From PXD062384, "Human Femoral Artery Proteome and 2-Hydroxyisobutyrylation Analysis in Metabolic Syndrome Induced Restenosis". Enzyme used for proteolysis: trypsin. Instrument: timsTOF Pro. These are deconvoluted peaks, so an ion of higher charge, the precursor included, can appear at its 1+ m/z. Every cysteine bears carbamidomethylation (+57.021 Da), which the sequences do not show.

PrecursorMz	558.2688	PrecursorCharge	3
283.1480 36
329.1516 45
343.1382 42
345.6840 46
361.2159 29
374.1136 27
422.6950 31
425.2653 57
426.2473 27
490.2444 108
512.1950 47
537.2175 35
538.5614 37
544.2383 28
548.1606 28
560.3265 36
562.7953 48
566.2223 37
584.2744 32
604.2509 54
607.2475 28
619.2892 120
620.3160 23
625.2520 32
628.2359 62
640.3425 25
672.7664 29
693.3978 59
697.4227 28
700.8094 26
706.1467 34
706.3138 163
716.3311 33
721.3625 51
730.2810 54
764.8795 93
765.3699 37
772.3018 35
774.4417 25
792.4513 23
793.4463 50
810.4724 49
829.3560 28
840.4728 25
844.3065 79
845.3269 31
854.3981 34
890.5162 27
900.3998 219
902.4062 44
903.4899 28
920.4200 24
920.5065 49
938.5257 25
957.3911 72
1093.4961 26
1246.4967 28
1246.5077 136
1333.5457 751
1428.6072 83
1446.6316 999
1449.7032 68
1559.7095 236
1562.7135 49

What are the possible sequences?
LLISCWGHSEPSMR (99%)

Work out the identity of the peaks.
  490.2444 y4
  619.2892 y5
  706.3138 y6
  900.3998 y8
  1246.5077 y10
  1333.5457 y11
  1428.6072 y12-H2O
  1446.6316 y12
  1559.7095 y13